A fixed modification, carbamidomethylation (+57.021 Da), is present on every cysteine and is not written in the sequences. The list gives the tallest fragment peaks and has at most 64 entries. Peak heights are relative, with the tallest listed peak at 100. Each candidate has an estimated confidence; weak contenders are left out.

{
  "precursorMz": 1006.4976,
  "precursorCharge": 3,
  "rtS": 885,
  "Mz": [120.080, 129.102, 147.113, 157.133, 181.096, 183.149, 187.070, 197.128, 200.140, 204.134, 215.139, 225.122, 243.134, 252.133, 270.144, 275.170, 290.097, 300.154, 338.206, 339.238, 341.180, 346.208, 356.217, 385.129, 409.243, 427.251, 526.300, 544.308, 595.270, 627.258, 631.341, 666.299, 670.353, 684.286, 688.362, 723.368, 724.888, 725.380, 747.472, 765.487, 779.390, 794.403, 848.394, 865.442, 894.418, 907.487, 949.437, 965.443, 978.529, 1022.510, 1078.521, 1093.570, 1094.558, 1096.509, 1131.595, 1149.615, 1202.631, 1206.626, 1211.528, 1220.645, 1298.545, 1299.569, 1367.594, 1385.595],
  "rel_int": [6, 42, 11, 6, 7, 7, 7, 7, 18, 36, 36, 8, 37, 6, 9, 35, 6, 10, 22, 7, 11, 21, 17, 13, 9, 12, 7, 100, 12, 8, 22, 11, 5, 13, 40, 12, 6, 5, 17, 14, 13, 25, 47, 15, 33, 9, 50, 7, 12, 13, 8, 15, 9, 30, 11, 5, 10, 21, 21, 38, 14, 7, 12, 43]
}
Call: ELLAKPIGPDDAIDALSSDFTCGSPTAAGK
Posterior probability: 0.99
PTMs: only the fixed ones; Elemental formula: C130H209N33O47S; Theoretical neutral mass: 3016.4699 Da; Backbone bonds with an ion: 19 of 29
What each peak is: 120.08 (imm. F), 129.10 (y1-H2O), 147.11 (y1), 187.07 (int(DA)), 200.14 (int(AK)), 204.13 (y2), 215.14 (a2), 225.12 (b2-H2O), 243.13 (b2), 252.13 (int(PTA-H2O)), 270.14 (int(PTA)), 275.17 (y3), 290.10 (int(SSD)), 300.15 (int(DAI)), 338.21 (b3-H2O), 339.24 (int(KPI)), 341.18 (int(PTAA)), 346.21 (y4), 356.22 (b3), 409.24 (b4-H2O), 427.25 (b4), 526.30 (y6-H2O), 544.31 (y6), 595.27 (int(PIGPDD)), 627.26 (int(PDDAID)), 631.34 (y7), 670.35 (y8-H2O), 688.36 (y8), 724.89 (b14^2), 747.47 (b7-H2O), 765.49 (b7), 848.39 (y9), 949.44 (y10), 1096.51 (y11), 1131.60 (b11-H2O), 1149.62 (b11), 1202.63 (b12-H2O), 1211.53 (y12), 1220.65 (b12), 1367.59 (y14-H2O), 1385.60 (y14)

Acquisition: Proteins were proteolysed with trypsin. Instrument | Orbitrap Fusion Lumos.